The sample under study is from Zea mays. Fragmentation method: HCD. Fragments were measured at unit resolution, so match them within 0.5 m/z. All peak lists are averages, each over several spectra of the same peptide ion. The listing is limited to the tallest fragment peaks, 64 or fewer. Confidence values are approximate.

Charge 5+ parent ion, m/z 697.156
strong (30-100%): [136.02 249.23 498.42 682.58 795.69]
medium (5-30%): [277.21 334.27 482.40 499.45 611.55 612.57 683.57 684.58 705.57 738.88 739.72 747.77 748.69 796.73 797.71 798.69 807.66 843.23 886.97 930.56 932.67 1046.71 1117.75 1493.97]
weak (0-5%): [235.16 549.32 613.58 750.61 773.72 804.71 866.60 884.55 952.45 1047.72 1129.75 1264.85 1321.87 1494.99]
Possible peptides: {"YLGMVNM[Oxidation]IGTHFEENHVATGFANHLAIPILR": "60%", "YLGM[Oxidation]VNMIGTHFEENHVATGFANHLAIPILR": "40%"}
Positional isomers that this scan does not fully resolve.
Ions assigned for the first candidate:
498.42: y4
611.55: y5
682.58: y6
795.69: y7
932.67: y8
1046.71: y9
1117.75: y10
1264.85: y11
1321.87: y12
1493.97: y14
747.77: y14++
750.61: y20+++
886.97: y24+++
277.21: b2
334.27: b3
249.23: a2
843.23: y23-H2O+++ or y23-NH3+++
136.02: immonium Y
499.45: y4 isotope
612.57: y5 isotope
683.57: y6 isotope
1047.72: y9 isotope
1494.99: y14 isotope